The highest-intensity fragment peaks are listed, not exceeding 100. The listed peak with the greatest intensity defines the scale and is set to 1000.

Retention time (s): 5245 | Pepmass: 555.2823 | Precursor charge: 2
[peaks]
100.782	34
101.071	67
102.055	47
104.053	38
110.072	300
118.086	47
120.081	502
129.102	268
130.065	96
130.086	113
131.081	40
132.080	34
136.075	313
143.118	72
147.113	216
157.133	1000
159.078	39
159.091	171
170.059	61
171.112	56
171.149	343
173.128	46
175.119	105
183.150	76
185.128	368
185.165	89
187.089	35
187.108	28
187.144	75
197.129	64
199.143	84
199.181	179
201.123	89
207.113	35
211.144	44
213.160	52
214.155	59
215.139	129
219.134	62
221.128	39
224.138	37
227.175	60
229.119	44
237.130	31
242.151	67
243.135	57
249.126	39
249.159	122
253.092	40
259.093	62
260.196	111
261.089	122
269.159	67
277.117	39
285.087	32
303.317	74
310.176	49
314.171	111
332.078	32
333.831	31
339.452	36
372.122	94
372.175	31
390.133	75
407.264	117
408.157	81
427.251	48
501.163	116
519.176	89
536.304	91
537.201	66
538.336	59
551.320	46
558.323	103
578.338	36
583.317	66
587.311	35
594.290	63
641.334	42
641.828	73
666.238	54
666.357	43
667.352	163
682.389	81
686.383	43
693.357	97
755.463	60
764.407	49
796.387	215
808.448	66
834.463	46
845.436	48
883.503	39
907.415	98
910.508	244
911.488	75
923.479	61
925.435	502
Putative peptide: ALEEMEFIK - firm
Elemental formula: C50H80N10O16S
Monoisotopic mass: 1108.5474 Da
Precursor error: +2.3 ppm
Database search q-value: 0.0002
Measured neutral mass: 1108.550 Da
Order not shown by the fragments: A1-L2
Marked peaks: a2 157.13, imm. F 120.08, y7 925.44, b2 185.13, y1-H2O 129.10, y1 147.11, y6 796.39, y5 667.35, y3 407.26, y1-NH3 130.09, y2 260.20, b3 314.17, y7-H2O 907.42, internal-EEM-H2O 372.12, y4 536.30, internal-EEME 519.18, internal-MEF 408.16, internal-EEM 390.13, internal-EMEF 537.20, imm. E 102.06, imm. M 104.05, internal-LEE 372.18

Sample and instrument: Proteolysis: trypsin. Fragmentation technique: HCD.